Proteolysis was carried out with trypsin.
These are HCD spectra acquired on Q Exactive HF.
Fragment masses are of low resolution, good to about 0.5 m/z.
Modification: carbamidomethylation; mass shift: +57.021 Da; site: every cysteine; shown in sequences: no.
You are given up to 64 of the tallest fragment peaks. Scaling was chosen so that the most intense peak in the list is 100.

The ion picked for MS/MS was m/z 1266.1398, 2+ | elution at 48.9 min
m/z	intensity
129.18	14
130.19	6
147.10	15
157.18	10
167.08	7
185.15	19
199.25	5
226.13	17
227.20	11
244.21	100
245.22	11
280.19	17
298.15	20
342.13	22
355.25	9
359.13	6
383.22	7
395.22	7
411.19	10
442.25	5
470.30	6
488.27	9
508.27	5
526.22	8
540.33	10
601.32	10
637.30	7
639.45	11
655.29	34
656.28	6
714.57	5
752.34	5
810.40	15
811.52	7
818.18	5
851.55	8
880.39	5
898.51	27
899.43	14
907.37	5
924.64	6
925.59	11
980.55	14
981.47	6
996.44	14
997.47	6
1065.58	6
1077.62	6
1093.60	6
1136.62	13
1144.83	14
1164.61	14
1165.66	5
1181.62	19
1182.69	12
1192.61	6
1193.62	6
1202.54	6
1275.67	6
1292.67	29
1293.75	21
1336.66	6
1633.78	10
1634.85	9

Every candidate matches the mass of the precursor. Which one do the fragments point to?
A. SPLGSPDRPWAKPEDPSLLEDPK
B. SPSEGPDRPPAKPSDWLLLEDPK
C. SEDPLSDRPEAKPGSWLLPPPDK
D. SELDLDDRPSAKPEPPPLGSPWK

Best fit: A
The counts of b and y ions that match are 20 for A, 10 for B, 4 for C and 2 for D.

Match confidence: 0.99
Peak assignments:
129.18  y1-H2O
147.10  y1
157.18  a2
167.08  b2-H2O
185.15  b2
226.13  y2-H2O
244.21  y2
280.19  b3-H2O
298.15  b3
342.13  y3-NH3
355.25  b4
359.13  y3
442.25  b5
470.30  y4-H2O
488.27  y4
601.32  y5
637.30  b7-NH3
714.57  y6
810.40  b8
811.52  b8 isotope
880.39  y8-H2O
898.51  y8
899.43  y8 isotope
907.37  b9
996.44  y9-NH3
997.47  y9-NH3 isotope
1065.58  a10
1093.60  b10
1136.62  a11
1144.83  b21 2+
1164.61  b11
1165.66  b11 isotope
1275.67  b12-NH3
1292.67  b12
1293.75  b12 isotope
1633.78  b15
1634.85  b15 isotope